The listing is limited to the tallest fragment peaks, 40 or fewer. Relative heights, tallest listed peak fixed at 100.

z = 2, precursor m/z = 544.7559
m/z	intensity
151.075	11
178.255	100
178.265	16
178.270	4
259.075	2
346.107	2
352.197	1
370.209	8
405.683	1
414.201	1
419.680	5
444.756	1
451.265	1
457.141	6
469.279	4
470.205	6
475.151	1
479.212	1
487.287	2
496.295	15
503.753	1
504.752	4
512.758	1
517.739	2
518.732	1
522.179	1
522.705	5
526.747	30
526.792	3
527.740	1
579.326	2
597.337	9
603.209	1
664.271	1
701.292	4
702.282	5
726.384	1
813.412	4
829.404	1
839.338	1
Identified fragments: 370.209 y3+ +HTL, 469.279 y4+ +V, 597.337 y5+ +Q, 726.384 y6+ +E, 813.412 y7+ +S, 479.212 b8++, 352.197 y3-H2O+, 451.265 y4-H2O+, 579.326 y5-H2O+, 259.075 b2-NH3+, 346.107 b3-NH3+, 475.151 b4-NH3+, 603.209 b5-NH3+, 701.292 b6-H2O+, 702.282 b6-NH3+, 839.338 b7-NH3+, 419.680 b7-H2O++, 470.205 b8-H2O++, 512.758 prec-CH4SO++
Peptide matches:
1. QM[+15.9949]SEQVHTL (high, 99%)
Mods: oxidation on M2 | Elemental formula: C44H73N13O17S | Precursor error: +0.4 ppm | Explained intensity: 23% | Observed mass: 1087.497 Da

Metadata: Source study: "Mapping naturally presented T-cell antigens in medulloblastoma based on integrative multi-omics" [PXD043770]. The sample was taken from Homo sapiens. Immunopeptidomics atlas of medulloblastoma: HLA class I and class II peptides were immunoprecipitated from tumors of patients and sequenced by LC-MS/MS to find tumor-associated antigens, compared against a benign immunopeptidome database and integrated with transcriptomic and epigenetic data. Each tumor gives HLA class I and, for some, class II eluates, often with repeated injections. No protease was used to prepare these peptides. MS/MS on Orbitrap Fusion Lumos, fragmentation by CID.